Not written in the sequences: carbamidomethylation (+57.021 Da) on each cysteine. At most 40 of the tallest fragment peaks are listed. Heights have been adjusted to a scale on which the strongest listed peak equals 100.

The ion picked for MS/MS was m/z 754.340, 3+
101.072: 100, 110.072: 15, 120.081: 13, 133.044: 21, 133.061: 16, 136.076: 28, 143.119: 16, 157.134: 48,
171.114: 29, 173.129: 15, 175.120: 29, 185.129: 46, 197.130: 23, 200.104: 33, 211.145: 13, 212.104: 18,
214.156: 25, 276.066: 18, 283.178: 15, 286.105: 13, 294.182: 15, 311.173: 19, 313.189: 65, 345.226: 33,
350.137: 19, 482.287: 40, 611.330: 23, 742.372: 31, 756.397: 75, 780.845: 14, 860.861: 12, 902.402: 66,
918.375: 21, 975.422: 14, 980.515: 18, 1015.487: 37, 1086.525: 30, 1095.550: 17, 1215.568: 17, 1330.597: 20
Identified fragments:
mz,ion
101.07,imm Q
110.07,imm H
133.04,imm C(cam)
143.12,int(GI-CO)
157.13,a2
171.11,int(GI)
175.12,y1
185.13,b2
200.10,int(AQ)
276.07,int(DC)
313.19,b3
345.23,y3
482.29,y4
611.33,y5
742.37,y6
780.85,y13^2
860.86,y14^2
902.40,y7
918.38,y15^2
1015.49,y8
1086.53,y9
1215.57,y10
1330.60,y11
Sequences that fit:
#1 LAQIDCTEDEALCMEHGIR 0.99
Modified residues: only the fixed ones
Molecular formula: C91H149N27O34S3
Share of listed intensity explained: 68%
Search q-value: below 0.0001
Source protein: protein disulfide-isomerase (PDI1, A0A1D8PR99)
Location: 92-110
Organism: Candida albicans
Residues the ladder does not order: L1-A2, T7-E8, G17-I18

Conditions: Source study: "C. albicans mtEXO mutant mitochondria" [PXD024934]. Species: Candida albicans. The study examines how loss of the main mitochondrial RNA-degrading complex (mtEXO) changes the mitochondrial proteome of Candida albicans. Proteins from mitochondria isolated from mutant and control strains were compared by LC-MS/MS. Experimental condition: material: isolated mitochondria; extract: FASP trypsin digest. Peptides were produced with trypsin as the protease. Peptides were fragmented with HCD and the spectra were recorded on LTQ Orbitrap Elite.